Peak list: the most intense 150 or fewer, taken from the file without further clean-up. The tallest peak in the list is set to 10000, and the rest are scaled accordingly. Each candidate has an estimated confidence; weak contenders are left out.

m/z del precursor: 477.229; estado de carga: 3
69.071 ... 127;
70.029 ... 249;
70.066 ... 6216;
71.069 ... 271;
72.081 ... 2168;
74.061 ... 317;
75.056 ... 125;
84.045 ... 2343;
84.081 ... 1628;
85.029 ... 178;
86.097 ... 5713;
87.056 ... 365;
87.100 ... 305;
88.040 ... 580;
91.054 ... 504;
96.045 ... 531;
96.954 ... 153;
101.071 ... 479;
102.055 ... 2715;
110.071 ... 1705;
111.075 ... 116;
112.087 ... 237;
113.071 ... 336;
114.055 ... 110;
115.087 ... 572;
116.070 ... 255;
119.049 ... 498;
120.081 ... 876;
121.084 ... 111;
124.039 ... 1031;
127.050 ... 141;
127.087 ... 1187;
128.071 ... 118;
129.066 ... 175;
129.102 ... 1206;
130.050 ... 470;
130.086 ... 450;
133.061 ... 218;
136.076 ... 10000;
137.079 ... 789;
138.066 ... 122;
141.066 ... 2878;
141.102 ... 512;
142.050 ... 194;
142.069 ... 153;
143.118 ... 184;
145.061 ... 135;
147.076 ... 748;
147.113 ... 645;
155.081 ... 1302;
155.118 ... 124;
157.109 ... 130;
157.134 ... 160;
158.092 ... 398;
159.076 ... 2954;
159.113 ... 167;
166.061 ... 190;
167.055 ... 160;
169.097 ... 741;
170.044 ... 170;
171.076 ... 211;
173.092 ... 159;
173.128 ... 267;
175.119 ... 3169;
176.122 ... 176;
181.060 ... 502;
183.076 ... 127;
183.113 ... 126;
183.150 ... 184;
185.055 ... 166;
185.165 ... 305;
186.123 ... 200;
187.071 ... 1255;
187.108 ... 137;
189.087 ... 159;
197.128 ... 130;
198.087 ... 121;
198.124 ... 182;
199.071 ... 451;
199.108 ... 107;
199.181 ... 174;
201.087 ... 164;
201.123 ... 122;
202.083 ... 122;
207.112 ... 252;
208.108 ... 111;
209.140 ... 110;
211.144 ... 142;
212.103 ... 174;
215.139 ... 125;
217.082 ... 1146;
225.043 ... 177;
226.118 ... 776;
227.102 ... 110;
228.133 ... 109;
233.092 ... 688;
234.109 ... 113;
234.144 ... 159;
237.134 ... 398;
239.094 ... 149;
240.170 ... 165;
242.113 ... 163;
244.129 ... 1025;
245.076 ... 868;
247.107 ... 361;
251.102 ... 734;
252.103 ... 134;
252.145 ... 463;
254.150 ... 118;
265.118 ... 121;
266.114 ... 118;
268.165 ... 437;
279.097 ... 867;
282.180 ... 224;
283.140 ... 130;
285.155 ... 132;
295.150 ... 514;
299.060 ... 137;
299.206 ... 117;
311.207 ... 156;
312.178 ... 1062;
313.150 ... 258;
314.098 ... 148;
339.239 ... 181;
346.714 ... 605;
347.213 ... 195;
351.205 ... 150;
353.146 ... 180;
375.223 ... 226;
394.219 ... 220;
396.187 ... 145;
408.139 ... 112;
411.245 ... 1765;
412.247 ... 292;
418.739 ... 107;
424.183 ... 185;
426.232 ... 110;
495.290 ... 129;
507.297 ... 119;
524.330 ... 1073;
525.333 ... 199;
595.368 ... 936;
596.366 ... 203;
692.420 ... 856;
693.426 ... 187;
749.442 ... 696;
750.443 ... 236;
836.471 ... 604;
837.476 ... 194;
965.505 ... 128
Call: GEYDESGPAIVHR
Chance of being right: 99%
Monoisotopic mass: 1428.6634 Da
Explained intensity: 69%
Cleavages seen: 9 of 12
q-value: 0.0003
Order not shown by the fragments: G1-E2, Y3-E5
Peak labels: 136.076: immonium Y | 70.066: immonium P | 86.097: immonium L/I | 175.119: y1 | 159.076: a2 | 102.055: immonium E | 84.045: immonium E-H2O | 72.081: immonium V | 411.245: y3 | 110.071: immonium H | 155.081: int(GP) | 187.071: b2 | 127.087: int(GP-CO) | 217.082: int(ES) | 524.330: y4 | 312.178: y2 | 595.368: y5 | 245.076: int(DE) | 279.097: int(YD) | 692.420: y6 | 137.079: immonium Y 13C | 226.118: int(GPA) | 169.097: int(PA) | 251.102: int(YD-CO) | 749.442: y7 | 346.714: y6^2 | 836.471: y8 | 88.040: immonium D | 295.150: y2-NH3 | 141.102: int(PA-CO) | 199.071: int(ES-H2O) | 158.092: y1-NH3 | 237.134: int(VH) | 87.100: immonium L/I 13C | 412.247: y3 13C | 71.069: immonium P 13C | 313.150: int(SGPA) | 112.087: immonium R-NH3 | 750.443: y7 13C | 375.223: y7^2 | 282.180: int(PAI) | 394.219: y3-NH3 | 596.366: y5 13C | 525.333: y4 13C | 347.213: y6^2 13C | 837.476: y8 13C | 693.426: y6 13C | 176.122: y1 13C | 242.113: int(SGP) | 189.087: int(ES-CO) | 127.050: int(SG-H2O) | 145.061: int(SG) | 252.103: int(YD-CO) 13C | 157.109: y1-H2O | 111.075: immonium H 13C | 408.139: int(EYD) | 209.140: int(VH-CO) | 418.739: y8^2

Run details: The digesting enzyme was trypsin. Fragmented by HCD.